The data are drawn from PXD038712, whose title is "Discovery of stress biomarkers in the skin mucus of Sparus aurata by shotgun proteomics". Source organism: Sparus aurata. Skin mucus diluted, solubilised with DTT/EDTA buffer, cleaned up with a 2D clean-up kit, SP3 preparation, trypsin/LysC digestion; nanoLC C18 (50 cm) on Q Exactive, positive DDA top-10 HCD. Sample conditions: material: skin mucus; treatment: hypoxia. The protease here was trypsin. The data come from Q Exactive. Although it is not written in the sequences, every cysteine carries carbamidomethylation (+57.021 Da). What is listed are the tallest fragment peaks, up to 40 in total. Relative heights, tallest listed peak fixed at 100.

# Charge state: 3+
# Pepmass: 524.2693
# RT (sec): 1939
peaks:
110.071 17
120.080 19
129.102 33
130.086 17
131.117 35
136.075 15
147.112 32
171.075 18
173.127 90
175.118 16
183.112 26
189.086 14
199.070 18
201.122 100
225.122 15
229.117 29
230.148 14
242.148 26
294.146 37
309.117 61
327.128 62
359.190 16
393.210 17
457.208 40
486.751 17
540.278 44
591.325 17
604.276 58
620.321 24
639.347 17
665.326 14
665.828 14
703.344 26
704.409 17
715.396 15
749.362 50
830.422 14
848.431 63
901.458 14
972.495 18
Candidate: LQEVEAADQHFRK
Conf.: very strong
Monoisotopic mass: 1569.7900 Da
Error: -2.5 ppm
Intensity explained: 22%
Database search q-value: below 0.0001
Taxon: Sparus aurata
Neutral mass: 1569.786 Da
Peak assignments: y1 (147.112) | y5 (715.396) | y6 (830.422) | y7 (901.458) | y8 (972.495) | y8^2+ (486.751) | y11^2+ (665.326) | b2 (242.148) | y1-18 (129.102) | y1-17 (130.086) | b2-17 (225.122) | imm H (110.071) | imm F (120.080) | y11^2+ isotope (665.828)